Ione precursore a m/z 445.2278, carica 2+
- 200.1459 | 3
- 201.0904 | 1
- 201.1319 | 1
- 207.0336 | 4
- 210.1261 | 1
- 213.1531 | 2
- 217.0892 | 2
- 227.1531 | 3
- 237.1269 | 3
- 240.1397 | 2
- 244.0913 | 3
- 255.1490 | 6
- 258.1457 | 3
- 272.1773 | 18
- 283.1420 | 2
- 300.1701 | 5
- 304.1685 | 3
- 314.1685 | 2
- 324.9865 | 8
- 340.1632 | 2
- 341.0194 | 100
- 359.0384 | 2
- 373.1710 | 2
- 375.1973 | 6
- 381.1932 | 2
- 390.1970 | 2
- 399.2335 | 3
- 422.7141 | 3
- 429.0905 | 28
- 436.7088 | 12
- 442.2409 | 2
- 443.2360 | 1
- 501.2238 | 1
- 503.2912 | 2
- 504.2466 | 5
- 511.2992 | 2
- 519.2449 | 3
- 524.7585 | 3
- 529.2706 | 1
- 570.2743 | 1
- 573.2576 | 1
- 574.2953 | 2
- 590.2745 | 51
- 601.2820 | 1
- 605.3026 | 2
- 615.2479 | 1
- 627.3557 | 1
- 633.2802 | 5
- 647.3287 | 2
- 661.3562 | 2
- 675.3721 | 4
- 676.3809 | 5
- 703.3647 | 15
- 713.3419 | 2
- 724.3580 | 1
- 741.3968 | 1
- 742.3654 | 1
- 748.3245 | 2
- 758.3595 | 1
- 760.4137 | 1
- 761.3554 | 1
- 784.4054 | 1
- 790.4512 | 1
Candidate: WIAENEK (confidence 90%)
Mods: none
Explained intensity: 32%
Bonds covered: 4 of 6
Observed mass: 888.441 Da
Residues the ladder does not order: N5-K7
Fragment annotation:
- 200.1459 | 3 none
- 201.0904 | 1 none
- 201.1319 | 1 none
- 207.0336 | 4 none
- 210.1261 | 1 none
- 213.1531 | 2 none
- 217.0892 | 2 none
- 227.1531 | 3 none
- 237.1269 | 3 none
- 240.1397 | 2 none
- 244.0913 | 3 none
- 255.1490 | 6 none
- 258.1457 | 3 y2-H2O
- 272.1773 | 18 a2
- 283.1420 | 2 none
- 300.1701 | 5 b2
- 304.1685 | 3 none
- 314.1685 | 2 int IAE
- 324.9865 | 8 none
- 340.1632 | 2 none
- 341.0194 | 100 none
- 359.0384 | 2 none
- 373.1710 | 2 y3-NH3
- 375.1973 | 6 none
- 381.1932 | 2 none
- 390.1970 | 2 y3
- 399.2335 | 3 none
- 422.7141 | 3 none
- 429.0905 | 28 none
- 436.7088 | 12 precursor-NH3++
- 442.2409 | 2 none
- 443.2360 | 1 none
- 501.2238 | 1 y4-H2O
- 503.2912 | 2 none
- 504.2466 | 5 none
- 511.2992 | 2 none
- 519.2449 | 3 y4
- 524.7585 | 3 none
- 529.2706 | 1 none
- 570.2743 | 1 none
- 573.2576 | 1 y5-NH3
- 574.2953 | 2 none
- 590.2745 | 51 y5
- 601.2820 | 1 none
- 605.3026 | 2 none
- 615.2479 | 1 none
- 627.3557 | 1 none
- 633.2802 | 5 none
- 647.3287 | 2 none
- 661.3562 | 2 none
- 675.3721 | 4 none
- 676.3809 | 5 none
- 703.3647 | 15 y6
- 713.3419 | 2 none
- 724.3580 | 1 none
- 741.3968 | 1 none
- 742.3654 | 1 none
- 748.3245 | 2 none
- 758.3595 | 1 none
- 760.4137 | 1 none
- 761.3554 | 1 none
- 784.4054 | 1 none
- 790.4512 | 1 none

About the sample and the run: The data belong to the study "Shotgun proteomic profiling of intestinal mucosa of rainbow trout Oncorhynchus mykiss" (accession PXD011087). The sample material stems from Oncorhynchus mykiss. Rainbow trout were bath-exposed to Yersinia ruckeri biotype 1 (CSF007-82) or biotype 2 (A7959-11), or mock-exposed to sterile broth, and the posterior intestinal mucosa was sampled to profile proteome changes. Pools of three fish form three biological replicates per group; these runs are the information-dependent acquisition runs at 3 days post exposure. The sample: material: posterior intestinal mucosa; treatment: Yersinia ruckeri biotype 2 (A7959-11) bath exposure; time: 3 days post exposure; extract: FASP tryptic digest. Digestion was done with trypsin. Instrument of acquisition: TripleTOF 5600.